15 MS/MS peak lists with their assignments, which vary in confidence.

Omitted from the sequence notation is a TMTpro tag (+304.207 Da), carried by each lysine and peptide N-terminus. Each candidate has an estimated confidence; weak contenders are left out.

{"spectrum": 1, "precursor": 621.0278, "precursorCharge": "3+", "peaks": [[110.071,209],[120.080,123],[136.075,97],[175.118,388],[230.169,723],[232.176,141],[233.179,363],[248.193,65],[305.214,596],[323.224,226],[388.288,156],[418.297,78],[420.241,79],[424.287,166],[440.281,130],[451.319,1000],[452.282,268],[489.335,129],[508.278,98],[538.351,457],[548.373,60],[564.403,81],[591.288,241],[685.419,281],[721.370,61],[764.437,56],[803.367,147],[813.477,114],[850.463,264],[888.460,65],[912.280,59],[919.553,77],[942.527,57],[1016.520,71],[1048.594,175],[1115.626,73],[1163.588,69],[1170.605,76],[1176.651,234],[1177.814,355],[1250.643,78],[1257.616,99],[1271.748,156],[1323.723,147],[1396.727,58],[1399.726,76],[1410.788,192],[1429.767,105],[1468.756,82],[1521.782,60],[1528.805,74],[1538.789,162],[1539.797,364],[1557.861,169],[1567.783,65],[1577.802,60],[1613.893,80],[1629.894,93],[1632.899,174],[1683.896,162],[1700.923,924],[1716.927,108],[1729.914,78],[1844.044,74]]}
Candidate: no peptide assigned
Measured neutral mass: 1860.062 Da

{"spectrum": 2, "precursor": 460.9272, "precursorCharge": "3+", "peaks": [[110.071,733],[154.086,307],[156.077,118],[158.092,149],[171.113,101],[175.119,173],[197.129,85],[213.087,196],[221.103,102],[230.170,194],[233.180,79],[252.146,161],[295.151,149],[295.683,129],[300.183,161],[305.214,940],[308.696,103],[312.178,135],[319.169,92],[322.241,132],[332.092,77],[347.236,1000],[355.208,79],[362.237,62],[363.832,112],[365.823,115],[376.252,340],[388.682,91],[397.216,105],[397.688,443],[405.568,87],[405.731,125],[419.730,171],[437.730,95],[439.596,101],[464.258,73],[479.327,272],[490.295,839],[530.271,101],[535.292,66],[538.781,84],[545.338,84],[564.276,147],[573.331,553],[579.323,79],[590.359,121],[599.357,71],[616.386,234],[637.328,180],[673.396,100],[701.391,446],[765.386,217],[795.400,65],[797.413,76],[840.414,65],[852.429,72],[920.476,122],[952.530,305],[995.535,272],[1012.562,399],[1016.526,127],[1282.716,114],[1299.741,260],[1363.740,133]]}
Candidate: unidentified
Measured neutral mass: 1379.760 Da

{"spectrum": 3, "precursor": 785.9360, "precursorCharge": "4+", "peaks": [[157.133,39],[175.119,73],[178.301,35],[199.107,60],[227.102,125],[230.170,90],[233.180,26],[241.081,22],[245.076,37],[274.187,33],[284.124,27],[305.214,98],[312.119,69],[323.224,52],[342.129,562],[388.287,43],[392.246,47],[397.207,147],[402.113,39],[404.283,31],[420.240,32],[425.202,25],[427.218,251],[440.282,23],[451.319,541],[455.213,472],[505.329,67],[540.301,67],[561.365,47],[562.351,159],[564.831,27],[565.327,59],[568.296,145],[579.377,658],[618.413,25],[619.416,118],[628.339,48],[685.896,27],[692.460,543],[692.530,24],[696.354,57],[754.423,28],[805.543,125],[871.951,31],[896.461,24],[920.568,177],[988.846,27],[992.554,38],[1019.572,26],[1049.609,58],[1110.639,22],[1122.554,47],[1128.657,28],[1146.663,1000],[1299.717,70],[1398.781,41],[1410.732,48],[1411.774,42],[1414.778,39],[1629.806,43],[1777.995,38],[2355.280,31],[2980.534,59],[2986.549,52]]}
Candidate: none found
Measured neutral mass: 3139.715 Da

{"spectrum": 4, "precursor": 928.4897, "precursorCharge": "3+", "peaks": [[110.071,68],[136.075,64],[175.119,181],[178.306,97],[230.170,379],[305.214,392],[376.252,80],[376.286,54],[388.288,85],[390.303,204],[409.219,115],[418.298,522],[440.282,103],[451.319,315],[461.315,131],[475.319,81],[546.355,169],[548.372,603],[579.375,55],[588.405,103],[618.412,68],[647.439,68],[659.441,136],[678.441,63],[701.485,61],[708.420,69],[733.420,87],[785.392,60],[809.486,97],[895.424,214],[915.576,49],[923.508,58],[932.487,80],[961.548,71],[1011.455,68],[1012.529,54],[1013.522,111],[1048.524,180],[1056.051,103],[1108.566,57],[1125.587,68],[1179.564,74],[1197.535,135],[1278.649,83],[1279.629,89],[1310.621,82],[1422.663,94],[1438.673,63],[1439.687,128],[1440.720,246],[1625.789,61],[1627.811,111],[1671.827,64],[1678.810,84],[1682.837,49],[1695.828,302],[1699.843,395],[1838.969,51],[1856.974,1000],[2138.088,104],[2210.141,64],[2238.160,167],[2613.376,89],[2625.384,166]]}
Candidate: unidentified
Measured neutral mass: 2782.447 Da

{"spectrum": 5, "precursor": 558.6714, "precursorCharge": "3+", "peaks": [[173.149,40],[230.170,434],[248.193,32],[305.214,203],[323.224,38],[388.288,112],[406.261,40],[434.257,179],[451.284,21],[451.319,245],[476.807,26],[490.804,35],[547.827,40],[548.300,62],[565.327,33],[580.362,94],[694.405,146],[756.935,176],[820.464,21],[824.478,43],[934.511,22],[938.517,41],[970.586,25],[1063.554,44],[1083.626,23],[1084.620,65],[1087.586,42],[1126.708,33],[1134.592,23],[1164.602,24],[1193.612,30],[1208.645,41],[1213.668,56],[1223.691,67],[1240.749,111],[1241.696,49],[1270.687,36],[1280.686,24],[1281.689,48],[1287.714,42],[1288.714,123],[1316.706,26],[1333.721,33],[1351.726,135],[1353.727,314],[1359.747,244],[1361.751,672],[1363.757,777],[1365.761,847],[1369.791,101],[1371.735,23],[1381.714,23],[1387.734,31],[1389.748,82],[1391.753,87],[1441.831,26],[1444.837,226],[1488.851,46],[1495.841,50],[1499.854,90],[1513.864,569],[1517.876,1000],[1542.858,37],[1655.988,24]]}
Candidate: none found
Measured neutral mass: 1672.992 Da

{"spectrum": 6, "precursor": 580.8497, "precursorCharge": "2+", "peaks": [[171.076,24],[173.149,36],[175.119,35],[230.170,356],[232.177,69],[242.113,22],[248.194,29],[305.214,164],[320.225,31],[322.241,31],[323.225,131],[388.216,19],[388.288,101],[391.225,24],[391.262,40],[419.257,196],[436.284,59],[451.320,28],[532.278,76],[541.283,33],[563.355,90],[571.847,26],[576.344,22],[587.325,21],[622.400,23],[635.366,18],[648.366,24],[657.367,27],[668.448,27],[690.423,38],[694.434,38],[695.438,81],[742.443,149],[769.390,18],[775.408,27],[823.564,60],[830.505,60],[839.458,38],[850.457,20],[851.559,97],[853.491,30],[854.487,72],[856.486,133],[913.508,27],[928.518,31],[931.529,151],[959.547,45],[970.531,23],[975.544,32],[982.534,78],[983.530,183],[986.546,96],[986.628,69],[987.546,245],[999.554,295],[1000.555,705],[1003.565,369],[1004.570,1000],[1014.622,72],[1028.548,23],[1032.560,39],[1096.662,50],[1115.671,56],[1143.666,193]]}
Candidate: no confident match
Measured neutral mass: 1159.685 Da

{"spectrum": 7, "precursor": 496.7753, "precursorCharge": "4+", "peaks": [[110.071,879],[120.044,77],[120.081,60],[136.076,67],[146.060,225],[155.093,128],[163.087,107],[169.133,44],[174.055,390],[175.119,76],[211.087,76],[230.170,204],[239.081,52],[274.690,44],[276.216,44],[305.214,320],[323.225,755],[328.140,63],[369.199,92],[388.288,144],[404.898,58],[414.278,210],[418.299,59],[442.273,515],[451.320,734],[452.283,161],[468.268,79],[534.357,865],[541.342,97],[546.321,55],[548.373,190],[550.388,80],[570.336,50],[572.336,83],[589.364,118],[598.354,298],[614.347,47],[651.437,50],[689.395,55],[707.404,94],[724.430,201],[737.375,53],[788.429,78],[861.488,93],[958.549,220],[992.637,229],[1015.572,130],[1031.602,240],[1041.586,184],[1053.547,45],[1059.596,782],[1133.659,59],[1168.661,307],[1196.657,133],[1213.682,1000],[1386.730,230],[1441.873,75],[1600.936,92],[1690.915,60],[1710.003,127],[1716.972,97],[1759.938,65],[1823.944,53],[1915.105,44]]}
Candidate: unassigned
Measured neutral mass: 1983.072 Da

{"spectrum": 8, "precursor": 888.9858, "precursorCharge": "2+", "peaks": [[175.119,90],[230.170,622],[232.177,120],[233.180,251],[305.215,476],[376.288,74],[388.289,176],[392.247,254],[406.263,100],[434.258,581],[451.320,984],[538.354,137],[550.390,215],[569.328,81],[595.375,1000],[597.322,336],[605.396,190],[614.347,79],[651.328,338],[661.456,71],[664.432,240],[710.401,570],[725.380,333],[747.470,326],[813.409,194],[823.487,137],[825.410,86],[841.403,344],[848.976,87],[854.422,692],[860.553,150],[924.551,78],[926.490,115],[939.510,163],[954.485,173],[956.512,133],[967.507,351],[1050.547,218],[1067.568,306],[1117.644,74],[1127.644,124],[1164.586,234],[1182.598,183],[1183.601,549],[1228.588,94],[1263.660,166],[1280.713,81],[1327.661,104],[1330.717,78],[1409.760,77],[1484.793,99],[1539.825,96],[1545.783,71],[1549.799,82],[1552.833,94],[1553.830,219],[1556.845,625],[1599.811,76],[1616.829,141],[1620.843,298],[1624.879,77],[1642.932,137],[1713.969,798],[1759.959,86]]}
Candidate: no peptide assigned
Measured neutral mass: 1775.957 Da

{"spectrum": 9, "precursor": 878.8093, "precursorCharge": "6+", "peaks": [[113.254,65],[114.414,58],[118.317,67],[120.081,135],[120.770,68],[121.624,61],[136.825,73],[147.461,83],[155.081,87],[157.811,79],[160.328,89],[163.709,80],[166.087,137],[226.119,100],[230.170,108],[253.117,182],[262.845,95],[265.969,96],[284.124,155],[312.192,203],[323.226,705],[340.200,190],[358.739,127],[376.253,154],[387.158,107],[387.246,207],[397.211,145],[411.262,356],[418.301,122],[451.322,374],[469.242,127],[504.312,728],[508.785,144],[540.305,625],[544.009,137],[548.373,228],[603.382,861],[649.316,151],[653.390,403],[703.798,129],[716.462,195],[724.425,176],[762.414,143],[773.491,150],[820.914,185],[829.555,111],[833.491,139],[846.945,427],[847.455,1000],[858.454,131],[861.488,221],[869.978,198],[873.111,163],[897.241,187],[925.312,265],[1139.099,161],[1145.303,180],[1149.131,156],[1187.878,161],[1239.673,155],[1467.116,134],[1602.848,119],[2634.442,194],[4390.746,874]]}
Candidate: no confident match
Measured neutral mass: 5266.812 Da

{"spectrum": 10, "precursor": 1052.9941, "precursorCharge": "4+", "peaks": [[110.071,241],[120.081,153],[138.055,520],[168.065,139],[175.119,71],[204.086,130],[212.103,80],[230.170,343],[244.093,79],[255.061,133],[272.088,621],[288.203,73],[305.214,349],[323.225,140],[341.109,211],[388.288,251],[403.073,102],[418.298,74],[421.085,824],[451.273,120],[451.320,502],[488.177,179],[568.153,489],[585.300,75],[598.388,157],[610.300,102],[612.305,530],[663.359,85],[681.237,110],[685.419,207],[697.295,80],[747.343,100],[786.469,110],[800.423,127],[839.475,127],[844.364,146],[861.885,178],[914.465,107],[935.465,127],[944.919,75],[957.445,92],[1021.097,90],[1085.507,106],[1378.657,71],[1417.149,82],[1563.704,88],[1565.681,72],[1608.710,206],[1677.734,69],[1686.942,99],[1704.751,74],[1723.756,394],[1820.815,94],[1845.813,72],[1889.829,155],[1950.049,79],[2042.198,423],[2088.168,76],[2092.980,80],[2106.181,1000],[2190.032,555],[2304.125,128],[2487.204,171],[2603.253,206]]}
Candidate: no peptide assigned
Measured neutral mass: 4207.947 Da

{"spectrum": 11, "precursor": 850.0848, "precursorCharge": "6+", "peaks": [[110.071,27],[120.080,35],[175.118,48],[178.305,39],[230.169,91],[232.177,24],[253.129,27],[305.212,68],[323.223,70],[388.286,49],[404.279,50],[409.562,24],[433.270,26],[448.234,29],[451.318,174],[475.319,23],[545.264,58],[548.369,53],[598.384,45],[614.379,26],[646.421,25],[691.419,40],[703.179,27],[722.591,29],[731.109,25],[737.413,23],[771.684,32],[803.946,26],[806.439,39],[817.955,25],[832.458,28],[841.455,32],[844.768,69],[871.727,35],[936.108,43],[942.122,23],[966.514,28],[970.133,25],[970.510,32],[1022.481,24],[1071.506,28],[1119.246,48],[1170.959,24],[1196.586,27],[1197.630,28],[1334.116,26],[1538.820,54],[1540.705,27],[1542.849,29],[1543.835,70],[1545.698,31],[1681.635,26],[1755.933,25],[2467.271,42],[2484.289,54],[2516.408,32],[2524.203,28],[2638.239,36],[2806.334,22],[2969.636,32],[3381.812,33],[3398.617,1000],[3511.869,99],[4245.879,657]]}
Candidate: unknown
Measured neutral mass: 5094.465 Da

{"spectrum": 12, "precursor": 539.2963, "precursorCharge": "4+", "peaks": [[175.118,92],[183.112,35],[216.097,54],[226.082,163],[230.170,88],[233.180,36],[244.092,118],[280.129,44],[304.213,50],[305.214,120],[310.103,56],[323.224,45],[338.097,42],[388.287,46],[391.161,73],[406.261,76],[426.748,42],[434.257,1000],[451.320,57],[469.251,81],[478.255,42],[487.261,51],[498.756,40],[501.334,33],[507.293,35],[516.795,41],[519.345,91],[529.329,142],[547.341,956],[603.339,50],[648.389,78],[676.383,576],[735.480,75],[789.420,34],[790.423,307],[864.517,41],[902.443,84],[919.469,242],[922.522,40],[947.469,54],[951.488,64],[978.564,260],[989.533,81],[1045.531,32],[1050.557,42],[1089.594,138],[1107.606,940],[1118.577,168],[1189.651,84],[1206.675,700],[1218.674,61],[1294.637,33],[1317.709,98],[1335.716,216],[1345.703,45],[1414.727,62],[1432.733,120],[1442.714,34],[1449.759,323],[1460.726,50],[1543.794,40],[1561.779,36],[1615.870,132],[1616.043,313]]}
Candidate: not identified
Measured neutral mass: 2153.156 Da

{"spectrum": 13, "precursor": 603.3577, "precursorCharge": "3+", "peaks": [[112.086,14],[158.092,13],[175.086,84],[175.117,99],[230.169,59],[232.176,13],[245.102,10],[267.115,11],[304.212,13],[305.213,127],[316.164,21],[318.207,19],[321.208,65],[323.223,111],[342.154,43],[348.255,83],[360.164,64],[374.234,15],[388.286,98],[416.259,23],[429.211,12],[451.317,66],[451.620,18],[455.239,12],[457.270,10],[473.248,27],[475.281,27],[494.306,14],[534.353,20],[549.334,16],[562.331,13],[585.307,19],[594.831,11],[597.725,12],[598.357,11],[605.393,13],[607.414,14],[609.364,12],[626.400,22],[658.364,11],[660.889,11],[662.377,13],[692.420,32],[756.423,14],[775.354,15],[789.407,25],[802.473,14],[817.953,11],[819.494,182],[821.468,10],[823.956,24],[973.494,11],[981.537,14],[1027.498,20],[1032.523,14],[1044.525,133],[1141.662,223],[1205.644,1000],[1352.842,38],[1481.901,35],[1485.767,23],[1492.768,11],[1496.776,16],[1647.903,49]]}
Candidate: no confident match
Measured neutral mass: 1807.051 Da

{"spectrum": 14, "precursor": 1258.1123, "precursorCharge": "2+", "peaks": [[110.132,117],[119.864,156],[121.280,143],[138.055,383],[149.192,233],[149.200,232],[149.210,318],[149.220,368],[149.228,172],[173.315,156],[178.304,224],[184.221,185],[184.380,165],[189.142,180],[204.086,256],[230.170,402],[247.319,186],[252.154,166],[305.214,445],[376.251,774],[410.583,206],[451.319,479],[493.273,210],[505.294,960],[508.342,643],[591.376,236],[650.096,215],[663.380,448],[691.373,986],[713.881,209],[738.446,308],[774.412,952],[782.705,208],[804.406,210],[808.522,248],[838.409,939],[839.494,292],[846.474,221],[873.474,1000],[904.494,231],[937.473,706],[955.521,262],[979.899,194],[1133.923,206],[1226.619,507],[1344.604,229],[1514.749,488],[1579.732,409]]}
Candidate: AEWM[Oxidation]VPFNSDDTFM[Oxidation]GK
Assignment confidence: highly likely
Monoisotopic mass: 2514.2056 Da | Measured neutral mass: 2514.210 Da
Marked peaks: intact tag 305.214 | b1 376.251 | y1 451.319 | b2 505.294 | y2 508.342 | y3-CH4SO 591.376 | a3 663.380 | b3 691.373 | y4-CH4SO 738.446 | b4-CH4SO 774.412 | b4 838.409 | y5-CH4SO 839.494 | b5-CH4SO 873.474 | b5 937.473 | y11-CH4SO 1514.749

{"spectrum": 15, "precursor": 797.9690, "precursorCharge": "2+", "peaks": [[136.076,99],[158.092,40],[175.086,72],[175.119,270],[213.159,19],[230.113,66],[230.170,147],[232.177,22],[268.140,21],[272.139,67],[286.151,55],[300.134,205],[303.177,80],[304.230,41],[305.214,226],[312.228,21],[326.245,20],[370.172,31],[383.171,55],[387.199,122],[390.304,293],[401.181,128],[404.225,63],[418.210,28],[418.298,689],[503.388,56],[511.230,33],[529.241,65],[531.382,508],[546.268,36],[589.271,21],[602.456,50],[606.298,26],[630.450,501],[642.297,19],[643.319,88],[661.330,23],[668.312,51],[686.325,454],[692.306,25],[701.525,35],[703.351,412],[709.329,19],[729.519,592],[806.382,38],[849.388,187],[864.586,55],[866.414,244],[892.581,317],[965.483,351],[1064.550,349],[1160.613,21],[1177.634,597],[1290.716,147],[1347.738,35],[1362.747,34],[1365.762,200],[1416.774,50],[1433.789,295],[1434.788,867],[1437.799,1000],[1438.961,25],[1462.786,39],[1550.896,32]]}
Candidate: no confident match
Measured neutral mass: 1593.923 Da

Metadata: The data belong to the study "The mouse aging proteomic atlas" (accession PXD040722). The sample under study is from Mus musculus. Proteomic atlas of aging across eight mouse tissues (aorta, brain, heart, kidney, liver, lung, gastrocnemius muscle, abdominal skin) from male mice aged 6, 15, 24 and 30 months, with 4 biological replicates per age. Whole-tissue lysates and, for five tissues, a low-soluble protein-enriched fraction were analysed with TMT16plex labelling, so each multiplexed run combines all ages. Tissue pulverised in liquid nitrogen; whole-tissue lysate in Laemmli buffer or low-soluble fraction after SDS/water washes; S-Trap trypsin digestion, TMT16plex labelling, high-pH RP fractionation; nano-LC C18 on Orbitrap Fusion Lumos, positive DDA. The protease used was trypsin. Measurements were performed with Orbitrap Fusion Lumos as the instrument.